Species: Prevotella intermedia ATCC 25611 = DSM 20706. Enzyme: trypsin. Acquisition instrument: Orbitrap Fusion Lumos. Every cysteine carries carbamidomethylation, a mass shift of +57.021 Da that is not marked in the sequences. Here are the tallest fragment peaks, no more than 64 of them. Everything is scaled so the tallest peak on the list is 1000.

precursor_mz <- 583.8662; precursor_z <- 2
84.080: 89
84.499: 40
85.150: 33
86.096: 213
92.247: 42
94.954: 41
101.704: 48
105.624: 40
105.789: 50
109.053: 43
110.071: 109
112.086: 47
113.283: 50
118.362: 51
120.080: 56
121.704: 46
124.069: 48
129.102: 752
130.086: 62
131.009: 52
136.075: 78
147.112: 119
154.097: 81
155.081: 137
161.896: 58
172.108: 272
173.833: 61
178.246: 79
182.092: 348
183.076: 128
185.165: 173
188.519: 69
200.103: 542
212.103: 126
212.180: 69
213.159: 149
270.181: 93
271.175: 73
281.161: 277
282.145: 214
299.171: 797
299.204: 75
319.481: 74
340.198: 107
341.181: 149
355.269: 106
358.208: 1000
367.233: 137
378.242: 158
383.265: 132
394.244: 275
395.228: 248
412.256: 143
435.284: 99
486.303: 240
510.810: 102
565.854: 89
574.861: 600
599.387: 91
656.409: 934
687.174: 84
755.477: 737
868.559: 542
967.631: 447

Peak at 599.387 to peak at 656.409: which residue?
The difference is 57.022, which corresponds to glycine (G), residue mass 57.021.

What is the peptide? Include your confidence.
{"QAVIVGLKPNK": "99%"}

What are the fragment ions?
84.080  imm. K-NH3
86.096  imm. L/I
129.102  y1-H2O
130.086  y1-NH3
147.112  y1
172.108  a2
182.092  b2-H2O
183.076  b2-NH3
185.165  VI-CO internal
200.103  b2
212.103  PN internal
213.159  VI internal
270.181  IVG internal
271.175  a3
281.161  b3-H2O
282.145  b3-NH3
299.171  b3
340.198  y3-H2O
341.181  y3-NH3
358.208  y3
378.242  y7(2+)
383.265  AVIV internal
394.244  b4-H2O
395.228  b4-NH3
412.256  b4
486.303  y4
510.810  b10(2+)
574.861  precursor-H2O(2+)
599.387  y5
656.409  y6
755.477  y7
868.559  y8
967.631  y9

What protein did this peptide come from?
Peptidase (CTM50_07805, A0A246EVP6), residues 362 to 372 (not unique: other genes encoding it, 12).

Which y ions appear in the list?
y1, y3, y4, y5, y6, y7, y8 and y9.

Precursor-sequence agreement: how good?
With a calculated m/z of 583.8664, the error comes to -0.4 ppm.

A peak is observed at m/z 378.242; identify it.
m/z 378.242 is due to y7(2+), that is, the last 7 residues (VGLKPNK), charge 2+.